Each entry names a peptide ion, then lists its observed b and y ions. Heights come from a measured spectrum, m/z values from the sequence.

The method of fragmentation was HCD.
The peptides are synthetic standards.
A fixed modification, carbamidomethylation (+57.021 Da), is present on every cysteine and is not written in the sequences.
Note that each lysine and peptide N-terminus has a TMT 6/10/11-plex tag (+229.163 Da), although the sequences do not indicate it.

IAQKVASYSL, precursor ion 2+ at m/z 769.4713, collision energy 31
219.134 6 y2
343.254 30 b1
414.291 9 b2
499.842 48 b5++
535.360 61 b6++
542.350 10 b3
578.876 87 b7++
660.408 100 b8++
703.924 84 b9++
899.608 4 b4
996.593 8 y7
1069.713 7 b6
1124.651 9 y8
1195.688 29 y9

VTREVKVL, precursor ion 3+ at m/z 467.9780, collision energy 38
132.102 3 y1
231.170 7 y2
293.697 9 b3++
329.239 9 b1
358.219 6 b4++
407.753 2 b5++
430.286 100 b2
486.824 2 y6++
537.348 7 y7++
586.387 4 b3
588.428 12 y3
687.497 5 y4
814.498 3 b5
816.539 4 y5

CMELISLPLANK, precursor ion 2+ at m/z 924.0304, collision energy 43
376.276 33 y1
390.201 57 b1
490.319 24 y2
521.241 27 b2
561.356 25 y3
650.284 100 b3
674.440 4 y4
763.368 57 b4
771.493 37 y5
876.452 25 b5
884.577 4 y6
963.484 20 b6
971.609 6 y7
1076.568 2 b7

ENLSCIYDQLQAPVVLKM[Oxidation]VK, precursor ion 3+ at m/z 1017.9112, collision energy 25
359.213 12 b1
376.276 45 y1
475.344 17 y2
586.340 17 b3
596.399 23 y6++
622.380 16 y3
694.459 92 y8++
729.978 38 y9++
794.007 21 y10++
833.402 61 b5
914.578 100 y12++
946.487 42 b6
972.092 22 y13++
1053.624 27 y14++
1092.722 22 y5
1109.550 22 b7
1110.166 17 y15++
1191.790 14 y6
1215.677 27 b17++
1224.577 71 b8
1233.697 31 y17++
1338.729 34 b19++
1352.635 20 b9
1387.911 60 y8
1458.948 19 y9
1465.719 19 b10
1664.815 19 b12

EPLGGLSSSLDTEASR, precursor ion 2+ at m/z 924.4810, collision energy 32
175.119 12 y1
262.151 2 y2
333.188 14 y3
359.213 100 b1
456.266 6 b2
462.231 2 y4
563.278 56 y5
569.350 12 b3
626.371 7 b4
678.305 5 y6
683.393 7 b5
745.378 19 y15++
791.389 3 y7
796.477 9 b6
878.421 5 y8
883.509 6 b7
965.453 6 y9
970.541 4 b8
1052.485 12 y10
1057.573 5 b9
1165.570 3 y11
1170.657 3 b10
1222.591 7 y12
1279.612 18 y13
1285.684 22 b11
1386.731 1 b12
1392.697 4 y14
1489.749 61 y15
1515.774 4 b13
1586.811 1 b14
1673.843 3 b15

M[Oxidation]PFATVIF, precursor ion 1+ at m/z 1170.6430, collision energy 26
377.206 50 b1
474.258 2 b2
621.327 16 b3
692.364 33 b4
793.412 47 b5
794.445 34 y7
892.480 100 b6
1005.564 95 b7

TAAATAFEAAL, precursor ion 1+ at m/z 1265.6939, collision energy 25
331.218 7 b1
402.255 13 b2
473.292 23 b3
544.329 37 b4
645.377 43 b5
716.414 66 b6
863.482 59 b7
992.525 96 b8
1063.562 100 b9
1134.599 94 b10

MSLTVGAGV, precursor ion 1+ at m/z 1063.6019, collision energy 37
175.108 5 y2
303.166 2 y4
361.211 52 b1
402.235 1 y5
448.243 96 b2
561.327 76 b3
616.366 1 y7
662.374 100 b4
761.443 22 b5
818.464 38 b6
889.501 10 b7
946.523 5 b8

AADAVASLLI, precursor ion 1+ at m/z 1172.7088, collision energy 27
301.207 5 b1
372.244 6 b2
487.271 36 b3
558.308 23 b4
657.377 58 b5
728.414 51 b6
815.446 51 b7
928.530 74 b8
1041.614 100 b9

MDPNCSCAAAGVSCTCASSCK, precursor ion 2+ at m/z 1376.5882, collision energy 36
361.211 9 b1
376.276 13 y1
476.238 100 b2
536.306 16 y2
623.338 19 y3
687.333 7 b4
710.370 21 y4
781.408 14 y5
847.364 8 b5
934.396 8 b6
941.438 17 y6
1042.486 11 y7
1094.427 12 b7
1165.464 19 b8
1202.516 10 y8
1236.501 23 b9
1289.549 35 y9
1307.538 16 b10
1364.559 10 b11
1388.617 7 y10
1445.638 22 y11
1463.628 9 b12
1516.676 16 y12
1587.713 8 y13
1658.750 7 y14

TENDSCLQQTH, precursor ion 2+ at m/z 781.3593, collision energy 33
156.077 100 y1
257.124 48 y2
385.183 11 y3
460.260 8 b2
689.330 36 b4
776.362 15 b5
936.393 42 b6
1049.477 38 b7
1177.536 28 b8
1305.594 17 b9
1406.642 13 b10

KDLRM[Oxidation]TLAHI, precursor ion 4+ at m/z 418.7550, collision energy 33
132.102 15 y1
269.161 13 y2
294.218 3 b1++
324.552 4 b4+++
340.198 3 y3
351.731 100 b2++
407.246 4 b6+++
408.273 4 b3++
429.237 1 y7++
444.941 17 b7+++
453.282 9 y4
468.620 43 b8+++
485.779 10 y8++
514.306 7 b9+++
554.330 1 y5
666.907 8 b7++
702.426 25 b8++